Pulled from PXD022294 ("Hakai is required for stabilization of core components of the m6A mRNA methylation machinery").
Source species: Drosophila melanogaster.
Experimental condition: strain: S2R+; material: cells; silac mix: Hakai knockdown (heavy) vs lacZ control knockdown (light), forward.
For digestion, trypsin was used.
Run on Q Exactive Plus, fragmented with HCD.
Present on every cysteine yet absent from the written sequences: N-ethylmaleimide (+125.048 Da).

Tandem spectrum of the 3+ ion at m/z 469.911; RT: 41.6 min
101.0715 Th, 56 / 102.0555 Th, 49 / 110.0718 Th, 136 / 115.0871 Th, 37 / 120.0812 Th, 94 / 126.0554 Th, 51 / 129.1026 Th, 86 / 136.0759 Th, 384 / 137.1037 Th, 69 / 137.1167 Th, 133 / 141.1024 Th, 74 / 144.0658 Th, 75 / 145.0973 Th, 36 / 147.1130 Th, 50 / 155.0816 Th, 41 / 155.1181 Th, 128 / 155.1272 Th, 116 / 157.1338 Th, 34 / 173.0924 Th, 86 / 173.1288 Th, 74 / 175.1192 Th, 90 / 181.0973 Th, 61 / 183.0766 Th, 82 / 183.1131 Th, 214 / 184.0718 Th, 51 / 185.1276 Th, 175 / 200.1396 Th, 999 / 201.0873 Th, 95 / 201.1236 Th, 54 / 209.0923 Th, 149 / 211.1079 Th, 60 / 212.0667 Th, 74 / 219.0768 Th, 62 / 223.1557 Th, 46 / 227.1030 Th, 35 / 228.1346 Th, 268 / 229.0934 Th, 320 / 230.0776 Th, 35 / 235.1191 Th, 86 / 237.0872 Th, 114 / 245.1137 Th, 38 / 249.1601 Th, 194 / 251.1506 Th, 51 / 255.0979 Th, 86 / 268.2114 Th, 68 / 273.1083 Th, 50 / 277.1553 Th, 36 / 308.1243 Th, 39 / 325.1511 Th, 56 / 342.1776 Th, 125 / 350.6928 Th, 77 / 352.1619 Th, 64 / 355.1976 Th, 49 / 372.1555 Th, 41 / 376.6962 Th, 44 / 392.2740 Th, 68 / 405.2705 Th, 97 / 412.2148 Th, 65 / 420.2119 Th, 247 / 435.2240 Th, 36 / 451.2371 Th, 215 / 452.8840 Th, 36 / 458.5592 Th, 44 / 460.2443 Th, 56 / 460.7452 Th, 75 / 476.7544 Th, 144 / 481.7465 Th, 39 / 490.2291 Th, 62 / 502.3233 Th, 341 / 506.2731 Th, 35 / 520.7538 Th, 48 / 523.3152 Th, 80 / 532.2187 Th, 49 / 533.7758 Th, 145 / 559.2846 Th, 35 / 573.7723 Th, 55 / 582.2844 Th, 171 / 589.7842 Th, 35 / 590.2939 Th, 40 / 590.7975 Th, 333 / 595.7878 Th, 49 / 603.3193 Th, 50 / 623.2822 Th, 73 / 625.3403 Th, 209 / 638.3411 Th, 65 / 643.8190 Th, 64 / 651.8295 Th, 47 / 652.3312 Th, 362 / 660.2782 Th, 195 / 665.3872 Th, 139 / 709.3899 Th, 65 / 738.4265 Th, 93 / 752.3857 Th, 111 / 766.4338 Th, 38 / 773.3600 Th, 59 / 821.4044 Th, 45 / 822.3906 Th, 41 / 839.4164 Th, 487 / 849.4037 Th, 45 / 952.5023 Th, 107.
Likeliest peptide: NLNNISNDMAK[Label:13C(6)15N(2)]R[Label:13C(6)15N(4)], probability 99%
Modifications: a heavy SILAC label on K11 and a heavy SILAC label on R12
Chemical formula: C43[13C]12H96N14[15N]6O20S
Intensity explained: 35%
Bond coverage: 9 of 11
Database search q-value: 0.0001
Species: Drosophila melanogaster
Stretches of unproven order: N1-L2, A10-K11
Identified fragments: 185.1276 [y1]; 200.1396 [a2]; 211.1079 [b2-NH3]; 228.1346 [b2]; 325.1511 [b3-NH3]; 342.1776 [b3]; 376.6962 [y6++]; 392.2740 [y3]; 420.2119 [y7++]; 476.7544 [y8++]; 523.3152 [y4]; 533.7758 [y9++]; 582.2844 [y10-NH3++]; 590.7975 [y10++]; 638.3411 [y5]; 752.3857 [y6]; 821.4044 [y7-H2O]; 822.3906 [y7-NH3]; 839.4164 [y7]; 952.5023 [y8]